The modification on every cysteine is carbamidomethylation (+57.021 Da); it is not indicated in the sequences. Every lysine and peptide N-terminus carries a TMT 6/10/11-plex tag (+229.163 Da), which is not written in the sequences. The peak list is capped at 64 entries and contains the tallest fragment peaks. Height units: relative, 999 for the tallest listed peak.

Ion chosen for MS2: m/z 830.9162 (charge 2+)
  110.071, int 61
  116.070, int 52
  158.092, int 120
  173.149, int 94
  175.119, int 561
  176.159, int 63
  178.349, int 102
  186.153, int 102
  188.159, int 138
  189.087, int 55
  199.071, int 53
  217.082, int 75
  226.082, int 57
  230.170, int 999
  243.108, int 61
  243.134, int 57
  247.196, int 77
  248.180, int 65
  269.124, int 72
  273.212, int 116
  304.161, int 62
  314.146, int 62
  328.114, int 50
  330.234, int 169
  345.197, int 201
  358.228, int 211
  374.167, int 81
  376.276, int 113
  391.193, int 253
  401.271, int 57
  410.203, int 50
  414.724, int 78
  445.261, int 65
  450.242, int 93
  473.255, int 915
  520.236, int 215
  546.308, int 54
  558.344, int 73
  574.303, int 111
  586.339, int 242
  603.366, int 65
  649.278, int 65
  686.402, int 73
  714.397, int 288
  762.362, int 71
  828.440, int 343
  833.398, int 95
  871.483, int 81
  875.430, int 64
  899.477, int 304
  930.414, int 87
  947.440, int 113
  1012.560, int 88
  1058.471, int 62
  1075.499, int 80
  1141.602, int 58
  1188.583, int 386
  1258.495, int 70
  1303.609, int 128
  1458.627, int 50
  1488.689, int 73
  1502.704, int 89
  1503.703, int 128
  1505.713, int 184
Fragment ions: y1 +R at 175.119 | y2 +E at 304.161 | y3 +S at 391.193 | y4 +E at 520.236 | y5 +E at 649.278 | y6 +L at 762.362 | y7 +A at 833.398 | y8 +N at 947.440 | y9 +Q at 1075.499 | y10 +L at 1188.583 | y11 +D at 1303.609 | b1 +Q at 358.228 | b2 +D at 473.255 | b3 +L at 586.339 | b4 +Q at 714.397 | b5 +N at 828.440 | b6 +A at 899.477 | b7 +L at 1012.560 | b8 +E at 1141.602 | y1-17 at 158.092 | y3-17 at 374.167 | y8-17 at 930.414 | y9-17 at 1058.471 | a1 at 330.234 | a2 at 445.261 | a3 at 558.344 | a4 at 686.402 | a6 at 871.483 | ES-28 internal at 189.087 | ES-18 internal at 199.071 | ES internal at 217.082 | QN internal at 243.108 | LE internal at 243.134 | QNA internal at 314.146 | intact tag at 230.170
Best hit: QDLQNALEESER (99%)
Modified residues: only the fixed ones | Elemental formula: C65[13C]4H114N19[15N]O27 | Calculated monoisotopic mass: 1659.8267 Da | Mass error: -5.3 ppm | Bond coverage: 11 of 11 | Species: Homo sapiens | Measured neutral mass: 1659.818 Da | Residues the ladder does not order: none

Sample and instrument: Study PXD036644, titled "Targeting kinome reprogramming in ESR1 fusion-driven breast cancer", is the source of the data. Species listed for the study: Homo sapiens and Mus musculus. The study profiles proteome, phosphoproteome and enriched kinome of estrogen receptor-positive breast cancer patient-derived xenograft tumors, including ESR1 fusion-driven models, to find kinase reprogramming that could be targeted. Tumors were compared in multiplexed TMT experiments with deep fractionation and by targeted kinobead assays. Conditions of this sample: material: patient-derived xenograft tumor; clinical group: ER-positive breast cancer; fraction: 05. Proteins were cut into peptides with trypsin. Spectra from LTQ Orbitrap, fragmentation method HCD.